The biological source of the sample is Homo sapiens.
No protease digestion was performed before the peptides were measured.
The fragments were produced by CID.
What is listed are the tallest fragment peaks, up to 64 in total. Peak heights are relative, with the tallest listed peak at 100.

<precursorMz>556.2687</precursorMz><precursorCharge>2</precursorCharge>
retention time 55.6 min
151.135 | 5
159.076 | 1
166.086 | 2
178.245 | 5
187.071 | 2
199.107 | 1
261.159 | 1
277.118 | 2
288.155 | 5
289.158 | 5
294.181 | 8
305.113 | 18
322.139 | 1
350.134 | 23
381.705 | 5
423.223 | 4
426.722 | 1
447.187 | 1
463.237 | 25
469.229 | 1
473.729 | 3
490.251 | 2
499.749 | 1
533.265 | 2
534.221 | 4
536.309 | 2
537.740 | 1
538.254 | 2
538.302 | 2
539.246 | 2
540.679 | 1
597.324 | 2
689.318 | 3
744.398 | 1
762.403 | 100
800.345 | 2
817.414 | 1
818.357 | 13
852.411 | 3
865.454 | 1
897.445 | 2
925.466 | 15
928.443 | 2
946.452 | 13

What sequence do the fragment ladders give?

For the precursor at m/z 556.2687 in charge state 2+, the neutral mass is 1110.523 Da.

y series, read from the C-terminus, beginning at water plus a proton (19.018):
y1 166.086: +147.068 = F
y2 294.181: +128.095 = K
y3 423.223: +129.042 = E
y4 536.309: +113.086 = L/I
y6 762.403: +226.094 = maybe E + P; order not shown
y7 925.466: +163.063 = Y
Intact peptide (MH+) less the final y ion: 186.06 = maybe W, or A + D, or E + G; order not shown

b ladder, starting at 1.007 for a proton, read from the N-terminus:
b ion 187.071: +186.064 = maybe W, or A + D, or E + G; order not shown
b ion 350.134: +163.063 = Y
b ion 447.187: +97.053 = P
b ion 689.318: +242.131 = maybe E + L/I, or K + N; order not shown
b ion 818.357: +129.039 = E
b ion 946.452: +128.095 = K
Delta (MH+ - H2O - last b): 147.07 = F

Joining the ladders at b 447.187 and y 536.309: 129.04 = E

Combined: <gap 186.064>YPELEKF. These steps give only the mass of each gap. Leu and Ile weigh the same, so both are written L.

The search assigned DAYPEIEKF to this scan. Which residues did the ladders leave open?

186.064: DA, 186.064 by calculation
The whole peptide comes to 1110.523 Da, against 1110.523 measured.

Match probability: 0.99
Labelled peaks: a2 (159.076); y1 (166.086); b2 (187.071); y2 (294.181); a3 (322.139); b3 (350.134); y6^2 (381.705); y3 (423.223); b4 (447.187); y7^2 (463.237); int. PEIE (469.229); b8^2 (473.729); y4 (536.309); int. PEIEK (597.324); b6 (689.318); y6-18 (744.398); y6 (762.403); b7-18 (800.345); b7 (818.357); y7 (925.466); b8-18 (928.443); b8 (946.452)